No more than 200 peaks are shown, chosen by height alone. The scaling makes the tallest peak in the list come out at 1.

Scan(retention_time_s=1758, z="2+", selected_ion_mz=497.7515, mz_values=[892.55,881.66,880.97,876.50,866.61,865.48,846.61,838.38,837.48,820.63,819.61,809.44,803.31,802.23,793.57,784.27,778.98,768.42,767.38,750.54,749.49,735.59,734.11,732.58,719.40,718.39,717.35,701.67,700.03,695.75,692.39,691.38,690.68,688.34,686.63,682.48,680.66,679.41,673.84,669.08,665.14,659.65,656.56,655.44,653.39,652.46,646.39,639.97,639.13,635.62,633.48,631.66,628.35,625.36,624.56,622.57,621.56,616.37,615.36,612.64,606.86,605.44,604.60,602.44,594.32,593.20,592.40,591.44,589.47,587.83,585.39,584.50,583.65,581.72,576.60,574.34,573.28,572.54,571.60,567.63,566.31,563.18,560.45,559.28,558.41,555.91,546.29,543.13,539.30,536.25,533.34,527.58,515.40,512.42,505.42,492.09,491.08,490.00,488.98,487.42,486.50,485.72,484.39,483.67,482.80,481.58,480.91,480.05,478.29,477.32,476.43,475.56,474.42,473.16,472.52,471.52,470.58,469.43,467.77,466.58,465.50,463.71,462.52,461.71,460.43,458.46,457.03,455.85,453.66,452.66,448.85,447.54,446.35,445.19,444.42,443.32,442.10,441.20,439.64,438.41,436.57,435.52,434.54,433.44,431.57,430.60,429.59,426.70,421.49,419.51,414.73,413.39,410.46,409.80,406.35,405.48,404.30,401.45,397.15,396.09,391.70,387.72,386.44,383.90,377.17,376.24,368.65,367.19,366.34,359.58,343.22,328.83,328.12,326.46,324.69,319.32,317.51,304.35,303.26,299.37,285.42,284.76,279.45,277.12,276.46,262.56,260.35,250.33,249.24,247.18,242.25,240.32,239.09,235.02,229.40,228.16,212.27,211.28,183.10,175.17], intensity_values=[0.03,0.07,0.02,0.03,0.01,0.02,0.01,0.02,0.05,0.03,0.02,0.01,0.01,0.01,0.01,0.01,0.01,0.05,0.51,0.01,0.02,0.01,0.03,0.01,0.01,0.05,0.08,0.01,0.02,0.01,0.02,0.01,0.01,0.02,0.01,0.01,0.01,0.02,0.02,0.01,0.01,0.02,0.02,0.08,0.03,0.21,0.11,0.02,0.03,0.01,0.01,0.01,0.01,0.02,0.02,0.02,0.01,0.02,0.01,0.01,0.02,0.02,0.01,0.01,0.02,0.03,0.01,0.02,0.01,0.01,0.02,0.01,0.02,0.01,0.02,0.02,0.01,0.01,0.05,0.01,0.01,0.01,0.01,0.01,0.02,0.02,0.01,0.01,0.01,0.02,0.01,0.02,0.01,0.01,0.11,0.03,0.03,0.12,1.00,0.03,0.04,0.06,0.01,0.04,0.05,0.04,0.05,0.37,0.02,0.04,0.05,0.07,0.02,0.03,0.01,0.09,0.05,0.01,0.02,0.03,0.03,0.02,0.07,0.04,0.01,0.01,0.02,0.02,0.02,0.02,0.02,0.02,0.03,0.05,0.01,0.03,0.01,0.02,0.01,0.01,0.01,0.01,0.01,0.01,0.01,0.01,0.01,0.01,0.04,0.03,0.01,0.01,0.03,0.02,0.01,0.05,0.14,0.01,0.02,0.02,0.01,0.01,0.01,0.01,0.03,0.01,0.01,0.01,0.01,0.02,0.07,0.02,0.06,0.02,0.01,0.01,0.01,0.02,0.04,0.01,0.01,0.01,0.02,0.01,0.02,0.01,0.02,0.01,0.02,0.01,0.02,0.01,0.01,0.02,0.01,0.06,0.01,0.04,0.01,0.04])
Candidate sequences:
#1 LNDFTTQR - 0.99
Backbone bonds with an ion: 6 of 7
From protein: Myosin-6 (Myh6, Q02566)
Organism: Mus musculus
Neutral mass: 993.488 Da
Specificity: one end was not made by the enzyme
Residues whose order the peaks leave open: L1-N2
Interpreted peaks: [(488.98, "parent-H2O^2"), (767.38, "y6"), (652.46, "y5"), (404.30, "y3"), (505.42, "y4"), (343.22, "b3"), (228.16, "b2"), (768.42, "y6+i"), (405.48, "y3+i"), (303.26, "y2"), (175.17, "y1"), (211.28, "b2-NH3"), (653.39, "y5+i")]

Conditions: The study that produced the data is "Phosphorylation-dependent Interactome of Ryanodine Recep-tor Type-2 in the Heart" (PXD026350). The material is from Mus musculus. The sample: material: heart ventricle lysate; treatment: IgG isotype control antibody. Protease used: trypsin. Instrument: LTQ Orbitrap Discovery (fragmentation by CID). The fragment scans are low resolution (about ±0.5 m/z).